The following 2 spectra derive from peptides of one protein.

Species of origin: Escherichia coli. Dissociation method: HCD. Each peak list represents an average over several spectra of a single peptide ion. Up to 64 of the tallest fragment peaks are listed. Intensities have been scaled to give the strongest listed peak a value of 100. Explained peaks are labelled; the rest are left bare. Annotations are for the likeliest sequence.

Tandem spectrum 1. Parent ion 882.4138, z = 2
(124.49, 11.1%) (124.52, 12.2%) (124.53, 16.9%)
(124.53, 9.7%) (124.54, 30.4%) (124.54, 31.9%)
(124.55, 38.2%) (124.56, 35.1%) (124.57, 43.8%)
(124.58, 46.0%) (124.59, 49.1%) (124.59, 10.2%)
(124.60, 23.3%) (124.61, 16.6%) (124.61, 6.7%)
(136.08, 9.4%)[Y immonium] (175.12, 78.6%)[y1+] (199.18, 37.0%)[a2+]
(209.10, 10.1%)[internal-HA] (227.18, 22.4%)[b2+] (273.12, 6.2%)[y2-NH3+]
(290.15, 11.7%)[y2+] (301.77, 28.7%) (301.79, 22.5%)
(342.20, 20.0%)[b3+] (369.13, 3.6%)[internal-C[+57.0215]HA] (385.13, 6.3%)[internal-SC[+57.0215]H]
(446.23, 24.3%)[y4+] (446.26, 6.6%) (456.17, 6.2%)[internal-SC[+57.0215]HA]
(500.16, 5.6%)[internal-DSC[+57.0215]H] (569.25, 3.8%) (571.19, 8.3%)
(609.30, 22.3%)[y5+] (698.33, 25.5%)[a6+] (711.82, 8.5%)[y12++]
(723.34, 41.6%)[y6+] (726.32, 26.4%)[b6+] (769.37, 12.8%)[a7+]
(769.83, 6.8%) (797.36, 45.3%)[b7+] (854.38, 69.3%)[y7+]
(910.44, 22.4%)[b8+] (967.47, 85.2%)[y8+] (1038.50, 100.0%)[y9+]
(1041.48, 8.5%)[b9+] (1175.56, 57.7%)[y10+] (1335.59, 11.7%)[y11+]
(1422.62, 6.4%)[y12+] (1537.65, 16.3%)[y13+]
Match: LLDSC[+57.0215]HALMNYGVDR
Match probability: 0.99

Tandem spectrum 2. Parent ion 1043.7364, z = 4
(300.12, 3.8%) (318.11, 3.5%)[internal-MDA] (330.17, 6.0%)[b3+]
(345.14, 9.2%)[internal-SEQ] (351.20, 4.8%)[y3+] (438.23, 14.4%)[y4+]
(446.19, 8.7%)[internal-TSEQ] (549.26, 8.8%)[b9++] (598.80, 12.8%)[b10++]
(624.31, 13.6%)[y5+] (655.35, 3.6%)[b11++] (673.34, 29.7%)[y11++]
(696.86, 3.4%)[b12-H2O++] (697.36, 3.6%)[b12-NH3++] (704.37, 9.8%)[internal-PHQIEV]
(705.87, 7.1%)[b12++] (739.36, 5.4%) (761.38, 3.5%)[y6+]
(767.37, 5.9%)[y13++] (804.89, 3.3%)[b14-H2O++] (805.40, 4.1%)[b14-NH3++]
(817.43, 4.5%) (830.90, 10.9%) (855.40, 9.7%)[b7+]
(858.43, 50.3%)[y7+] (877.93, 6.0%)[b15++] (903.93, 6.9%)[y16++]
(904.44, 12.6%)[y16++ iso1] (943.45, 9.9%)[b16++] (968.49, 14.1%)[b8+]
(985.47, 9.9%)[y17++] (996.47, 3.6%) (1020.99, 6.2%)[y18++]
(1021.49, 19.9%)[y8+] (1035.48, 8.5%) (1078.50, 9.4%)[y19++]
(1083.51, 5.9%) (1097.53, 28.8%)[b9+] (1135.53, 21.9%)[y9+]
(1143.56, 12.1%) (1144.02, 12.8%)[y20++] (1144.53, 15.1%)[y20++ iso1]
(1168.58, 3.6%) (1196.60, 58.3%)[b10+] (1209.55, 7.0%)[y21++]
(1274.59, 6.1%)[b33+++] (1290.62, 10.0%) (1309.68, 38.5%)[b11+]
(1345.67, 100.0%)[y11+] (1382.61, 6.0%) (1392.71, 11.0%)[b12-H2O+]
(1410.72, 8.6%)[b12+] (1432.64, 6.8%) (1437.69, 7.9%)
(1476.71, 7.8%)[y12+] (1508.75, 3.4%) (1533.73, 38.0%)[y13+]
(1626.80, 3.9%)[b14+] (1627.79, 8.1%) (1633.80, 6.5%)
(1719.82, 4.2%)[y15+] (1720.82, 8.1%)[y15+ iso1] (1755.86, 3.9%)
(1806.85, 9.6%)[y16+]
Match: LDTYPHQIEVITSEQMMDAYSSVGMPINYPHWSFGK
Match probability: 0.99

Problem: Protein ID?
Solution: Uncharacterized protein YcgB (ycgB, P29013).

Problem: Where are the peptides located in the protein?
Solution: LDTYPHQIEVITSEQMMDAYSSVGMPINYPHWSFGK (41-76), LLDSCHALMNYGVDR (172-186).

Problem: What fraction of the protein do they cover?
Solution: In residues: 51 of 510, or 10%.